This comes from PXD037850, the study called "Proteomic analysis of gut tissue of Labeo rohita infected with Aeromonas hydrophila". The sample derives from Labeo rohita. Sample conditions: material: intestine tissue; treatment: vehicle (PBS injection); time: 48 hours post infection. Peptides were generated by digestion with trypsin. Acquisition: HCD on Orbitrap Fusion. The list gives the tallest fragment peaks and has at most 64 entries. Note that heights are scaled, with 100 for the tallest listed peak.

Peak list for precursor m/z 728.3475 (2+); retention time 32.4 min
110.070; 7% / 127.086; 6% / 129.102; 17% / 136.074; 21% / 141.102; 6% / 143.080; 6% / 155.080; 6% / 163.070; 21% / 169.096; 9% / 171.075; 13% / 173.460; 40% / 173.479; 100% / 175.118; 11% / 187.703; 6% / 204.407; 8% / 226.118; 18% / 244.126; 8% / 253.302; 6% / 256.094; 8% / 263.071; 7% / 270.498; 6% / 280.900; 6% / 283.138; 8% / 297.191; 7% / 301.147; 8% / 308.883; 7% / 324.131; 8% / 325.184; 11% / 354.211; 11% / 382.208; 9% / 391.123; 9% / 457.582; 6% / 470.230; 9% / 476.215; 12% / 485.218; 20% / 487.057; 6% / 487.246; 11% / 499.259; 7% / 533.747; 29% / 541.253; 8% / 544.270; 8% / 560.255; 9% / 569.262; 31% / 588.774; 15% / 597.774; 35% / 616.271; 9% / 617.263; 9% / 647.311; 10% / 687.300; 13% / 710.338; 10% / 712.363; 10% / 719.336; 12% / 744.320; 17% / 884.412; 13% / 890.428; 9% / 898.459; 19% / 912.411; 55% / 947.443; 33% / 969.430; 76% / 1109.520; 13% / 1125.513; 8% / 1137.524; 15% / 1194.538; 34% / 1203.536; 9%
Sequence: TGDRGEAGPAGPAGVSG
P(correct): 0.99
Modified residues: none
Chemical formula: C58H94N20O24
Theoretical neutral mass: 1454.6750 Da
Precursor mass error: +3.8 ppm
Bonds covered: 9 of 16
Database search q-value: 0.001
Neutral mass: 1454.680 Da
Matched peaks:
163.070 y2
487.246 y6
544.270 y7
712.363 y9
616.271 b6
687.300 b7
744.320 b8
912.411 b10
969.430 b11
485.218 b11(2+)
533.747 b12(2+)
1137.524 b13
569.262 b13(2+)
1194.538 b14
597.774 b14(2+)
647.311 b15(2+)
244.126 y3-H2O
301.147 y4-H2O
256.094 b3-H2O
476.215 b11-H2O(2+)
560.255 b13-H2O(2+)
588.774 b14-H2O(2+)
884.412 a10
1109.520 a13
719.336 p-H2O(2+)
127.086 int. GP-CO
141.102 int. PA-CO
155.080 int. GP
169.096 int. PA
226.118 int. AGP
283.138 int. GPAG
325.184 int. PAGV